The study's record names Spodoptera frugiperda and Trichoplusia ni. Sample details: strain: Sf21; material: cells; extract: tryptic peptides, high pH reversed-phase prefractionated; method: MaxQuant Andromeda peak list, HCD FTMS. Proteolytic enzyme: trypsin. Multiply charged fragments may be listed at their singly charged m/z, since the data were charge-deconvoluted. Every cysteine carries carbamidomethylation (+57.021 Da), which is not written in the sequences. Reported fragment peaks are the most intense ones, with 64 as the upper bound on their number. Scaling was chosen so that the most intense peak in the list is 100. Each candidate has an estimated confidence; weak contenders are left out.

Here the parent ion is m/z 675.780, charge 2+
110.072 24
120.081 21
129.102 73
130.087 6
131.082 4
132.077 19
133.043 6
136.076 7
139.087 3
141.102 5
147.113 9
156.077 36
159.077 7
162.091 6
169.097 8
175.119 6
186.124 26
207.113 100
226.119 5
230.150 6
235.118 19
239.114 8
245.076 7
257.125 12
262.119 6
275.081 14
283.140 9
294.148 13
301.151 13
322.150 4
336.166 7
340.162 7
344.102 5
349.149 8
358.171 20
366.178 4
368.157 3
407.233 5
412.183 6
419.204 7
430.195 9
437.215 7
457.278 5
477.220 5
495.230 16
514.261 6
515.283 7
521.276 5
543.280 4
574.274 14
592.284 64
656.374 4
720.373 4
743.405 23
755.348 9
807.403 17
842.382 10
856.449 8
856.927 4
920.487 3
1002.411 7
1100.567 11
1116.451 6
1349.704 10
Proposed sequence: SFNCSYPHTTH (0.99)
Mods: only the fixed ones; Monoisotopic mass: 1349.5459 Da; Bond coverage: 9 of 10; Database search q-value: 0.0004; Precursor neutral mass: 1349.545 Da; Peptide ends: one end was not made by the enzyme; Order not shown by the fragments: S1-F2
Fragment assignments: y1+ = 156.077, y2+ = 257.125, y3+ = 358.171, y4+ = 495.230, y5+ = 592.284, y6+ = 755.348, y7+ = 842.382, y8+ = 1002.411, y9+ = 1116.451, b3+ = 349.149, y2-H2O+ = 239.114, y3-H2O+ = 340.162, y4-H2O+ = 477.220, y5-H2O+ = 574.274, a2+ = 207.113, internal PH = 235.118, internal FN = 262.119, internal NC = 275.081, internal PHT = 336.166, internal PHTT = 437.215, H immonium = 110.072, F immonium = 120.081, C(cam) immonium = 133.043, Y immonium = 136.076